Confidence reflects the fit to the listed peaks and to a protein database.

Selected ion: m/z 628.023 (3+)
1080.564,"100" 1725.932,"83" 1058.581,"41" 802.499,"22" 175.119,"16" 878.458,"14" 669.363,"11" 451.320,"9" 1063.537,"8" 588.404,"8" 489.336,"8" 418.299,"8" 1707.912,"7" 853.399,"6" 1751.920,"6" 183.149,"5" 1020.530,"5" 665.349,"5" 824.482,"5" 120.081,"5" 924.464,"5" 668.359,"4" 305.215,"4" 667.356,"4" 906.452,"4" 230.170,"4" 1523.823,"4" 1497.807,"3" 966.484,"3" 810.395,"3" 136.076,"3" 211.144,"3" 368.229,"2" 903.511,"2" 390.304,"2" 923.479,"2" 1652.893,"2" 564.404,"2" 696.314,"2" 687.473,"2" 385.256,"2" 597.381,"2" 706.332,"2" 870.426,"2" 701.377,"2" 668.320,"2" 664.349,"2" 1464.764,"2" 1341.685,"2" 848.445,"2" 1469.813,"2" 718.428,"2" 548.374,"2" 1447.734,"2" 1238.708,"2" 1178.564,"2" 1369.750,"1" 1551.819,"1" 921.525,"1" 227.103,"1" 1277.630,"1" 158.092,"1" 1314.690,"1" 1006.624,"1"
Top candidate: [+304.2071]-LAVVDPLFGMQPIR and a sodium ion in place of a proton (+21.982 Da), position not fixed by the fragments
Probability correct: 90%
Protein match: Asparagine synthetase [glutamine-hydrolyzing] (Asns, Q61024)
Position in protein: 50-63
Taxon: Mus musculus
Precursor neutral mass: 1881.047 Da
Labelled peaks: 120.081 (imm F); 158.092 (y(1)-NH3); 175.119 (y(1)); 305.215 (whole tag); 368.229 (y(3)-NH3); 385.256 (y(3)); 390.304 (a(1)); 418.299 (b(1)); 489.336 (b(2)); 588.404 (b(3)); 687.473 (b(4)); 701.377 (y(6)); 824.482 (b(5)); 848.445 (y(7)); 1058.581 (y(9)); 1178.564 (y(10)-NH3); 1238.708 (b(9)); 1277.630 (y(11)-NH3); 1369.750 (b(10)); 1447.734 (y(13)-NH3); 1464.764 (y(13)); 1469.813 (a(11)); 1497.807 (b(11))

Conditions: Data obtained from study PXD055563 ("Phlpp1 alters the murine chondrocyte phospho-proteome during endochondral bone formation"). Sample origin: Mus musculus. Sample conditions: material: chondrocytes; extract: total protein (unenriched); fraction: 07. Peptides were produced with trypsin as the protease. The mass spectrometer was Orbitrap Fusion Lumos.